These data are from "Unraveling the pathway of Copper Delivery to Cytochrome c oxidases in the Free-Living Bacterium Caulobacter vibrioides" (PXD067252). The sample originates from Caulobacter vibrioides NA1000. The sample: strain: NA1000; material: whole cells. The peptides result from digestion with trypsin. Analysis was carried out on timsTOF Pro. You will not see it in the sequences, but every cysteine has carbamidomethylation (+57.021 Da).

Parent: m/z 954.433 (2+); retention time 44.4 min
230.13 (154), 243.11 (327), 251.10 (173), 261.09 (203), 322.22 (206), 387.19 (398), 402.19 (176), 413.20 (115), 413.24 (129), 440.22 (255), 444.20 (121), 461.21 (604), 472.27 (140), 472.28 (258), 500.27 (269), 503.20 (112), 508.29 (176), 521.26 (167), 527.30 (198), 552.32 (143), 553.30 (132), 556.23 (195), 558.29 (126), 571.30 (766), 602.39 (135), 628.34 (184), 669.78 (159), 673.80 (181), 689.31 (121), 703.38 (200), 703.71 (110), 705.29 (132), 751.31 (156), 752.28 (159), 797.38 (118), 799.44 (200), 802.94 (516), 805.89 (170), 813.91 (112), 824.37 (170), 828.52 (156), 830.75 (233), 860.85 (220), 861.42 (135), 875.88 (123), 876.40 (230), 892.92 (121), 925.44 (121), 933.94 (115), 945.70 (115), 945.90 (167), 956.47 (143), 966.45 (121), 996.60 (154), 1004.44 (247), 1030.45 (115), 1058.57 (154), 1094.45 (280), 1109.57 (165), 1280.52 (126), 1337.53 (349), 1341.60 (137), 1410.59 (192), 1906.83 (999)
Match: ASLDLAGWEEM(ox)DIFAHS (99%)
Formula: C84H122N20O29S; Calculated mass: 1906.8407 Da; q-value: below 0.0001; Organism: Caulobacter vibrioides; Residues whose order the peaks leave open: A1-D4, E9-M11, D12-I13, F14-A15, H16-S17
Fragment ions:
- y2+, 243.11
- y4+, 461.21
- y6+, 689.31
- y9+, 1094.45
- y10+, 1280.52
- y11+, 1337.53
- b4+, 387.19
- b5+, 500.27
- b6+, 571.30
- b7+, 628.34
- y9-CH4SO+, 1030.45
- b6-H2O+, 553.30
- b9-H2O+, 925.44
- b16-H2O++, 892.92
- precursor-NH3++, 945.90
- int LDLA, 413.24